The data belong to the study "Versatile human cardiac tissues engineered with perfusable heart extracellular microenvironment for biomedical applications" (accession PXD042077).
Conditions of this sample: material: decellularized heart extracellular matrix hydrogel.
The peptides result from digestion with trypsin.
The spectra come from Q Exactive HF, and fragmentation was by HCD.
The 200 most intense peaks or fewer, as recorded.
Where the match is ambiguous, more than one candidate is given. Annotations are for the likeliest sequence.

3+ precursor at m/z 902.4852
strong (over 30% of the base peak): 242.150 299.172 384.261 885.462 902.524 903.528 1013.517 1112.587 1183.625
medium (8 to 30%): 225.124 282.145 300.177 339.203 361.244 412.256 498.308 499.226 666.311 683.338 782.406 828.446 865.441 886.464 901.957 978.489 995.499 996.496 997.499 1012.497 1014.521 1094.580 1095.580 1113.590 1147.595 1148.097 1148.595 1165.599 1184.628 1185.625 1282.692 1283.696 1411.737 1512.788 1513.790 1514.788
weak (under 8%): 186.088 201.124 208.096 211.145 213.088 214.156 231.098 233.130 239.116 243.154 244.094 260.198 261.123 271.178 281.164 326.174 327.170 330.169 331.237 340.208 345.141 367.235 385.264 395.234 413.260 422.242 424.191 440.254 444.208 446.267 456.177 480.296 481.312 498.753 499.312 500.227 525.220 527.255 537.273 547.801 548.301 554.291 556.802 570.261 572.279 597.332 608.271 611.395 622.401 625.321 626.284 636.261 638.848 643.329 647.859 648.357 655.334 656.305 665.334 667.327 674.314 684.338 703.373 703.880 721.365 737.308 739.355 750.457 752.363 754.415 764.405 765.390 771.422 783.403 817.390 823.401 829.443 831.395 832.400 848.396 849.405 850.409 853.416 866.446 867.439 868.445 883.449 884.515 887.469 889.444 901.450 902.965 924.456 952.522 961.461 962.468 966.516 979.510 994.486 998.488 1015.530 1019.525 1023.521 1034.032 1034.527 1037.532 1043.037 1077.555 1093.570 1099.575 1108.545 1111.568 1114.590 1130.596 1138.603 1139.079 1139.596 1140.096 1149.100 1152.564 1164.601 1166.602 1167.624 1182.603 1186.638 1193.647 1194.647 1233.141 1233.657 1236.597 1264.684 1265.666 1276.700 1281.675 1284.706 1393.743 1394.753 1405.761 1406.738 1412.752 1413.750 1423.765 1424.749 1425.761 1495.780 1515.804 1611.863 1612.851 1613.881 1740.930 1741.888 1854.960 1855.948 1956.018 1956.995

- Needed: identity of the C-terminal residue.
  K (lysine).

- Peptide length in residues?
  The peptide has 25 residues.

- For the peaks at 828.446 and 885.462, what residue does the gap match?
  The gap comes to 57.016. The residue that fits is glycine (G), residue mass 57.021.

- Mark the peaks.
  - 186.088: internal QG
- 201.124: internal VT
- 211.145: internal LP
- 213.088: internal TE-H2O
- 214.156: a2
- 225.124: b2-NH3
- 231.098: internal TE
- 239.116: internal HT
- 242.150: b2
- 243.154: b2 13C
- 244.094: internal NE
- 260.198: y2
- 271.178: a3
- 281.164: b3-H2O
- 282.145: b3-NH3
- 299.172: b3
- 300.177: b3 13C
- 330.169: internal EVT
- 339.203: internal PLQ
- 340.208: internal PLQ 13C
- 345.141: internal TNE
- 361.244: y3
- 384.261: a4
- 385.264: a4 13C
- 395.234: b4-NH3
- 412.256: b4
- 413.260: b4 13C
- 440.254: internal PLQT
- 444.208: internal TNEV
- 480.296: y4-H2O
- 498.308: y4
- 498.753: y9-NH3++
- 499.312: y4 13C
- 547.801: y10-H2O++
- 548.301: y10-H2O++ 13C
- 554.291: internal PLQTN
- 556.802: y10++
- 611.395: y5
- 622.401: b6
- 683.338: internal PLQTNE
- 684.338: internal PLQTNE 13C
- 750.457: b7
- 771.422: y6
- 828.446: y7
- 829.443: y7 13C
- 867.439: y8-H2O
- 868.445: y8-H2O 13C
- 885.462: y8
- 886.464: y8 13C
- 887.469: y8 13C2
- 978.489: y18++
- 995.499: y9-H2O
- 996.496: y9-NH3
- 997.499: y9-NH3 13C
- 1013.517: y9
- 1014.521: y9 13C
- 1015.530: y9 13C2
- 1034.032: y19-NH3++
- 1034.527: y19-NH3++ 13C
- 1077.555: b10-NH3
- 1094.580: b10
- 1095.580: b10 13C
- 1112.587: y10
- 1113.590: y10 13C
- 1114.590: y10 13C2
- 1138.603: y21-H2O++
- 1139.079: y21-NH3++
- 1147.595: y21++
- 1148.097: y21++ 13C
- 1148.595: y21++ 13C2
- 1149.100: y21++ 13C3
- 1164.601: b22-NH3++
- 1165.599: y11-H2O
- 1166.602: y11-H2O 13C
- 1183.625: y11
- 1184.628: y11 13C
- 1185.625: y11 13C2
- 1186.638: y11 13C3
- 1193.647: b11
- 1194.647: b11 13C
- 1264.684: y12-H2O
- 1265.666: y12-NH3
- 1276.700: b12-H2O
- 1282.692: y12
- 1283.696: y12 13C
- 1284.706: y12 13C2
- 1393.743: y13-H2O
- 1394.753: y13-H2O 13C
- 1405.761: b13-H2O
- 1406.738: b13-NH3
- 1411.737: y13
- 1412.752: y13 13C
- 1413.750: y13 13C2
- 1423.765: b13
- 1495.780: y14-NH3
- 1512.788: y14
- 1513.790: y14 13C
- 1514.788: y14 13C2
- 1515.804: y14 13C3
- 1611.863: y15
- 1740.930: y16
- 1854.960: y17
- 1855.948: y17 13C
- 1956.018: y18

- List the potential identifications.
  LQGLPLQTNEVTEVAVQGGC[Carbamidomethyl]IHTLK
Estimated probability: 99%
Alternative assignments: none

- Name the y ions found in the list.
  y2, y3, y4, y5, y6, y7, y8, y9, y10, y11, y12, y13, y14, y15, y16, y17, y18 and y21.

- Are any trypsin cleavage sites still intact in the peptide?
  No missed sites.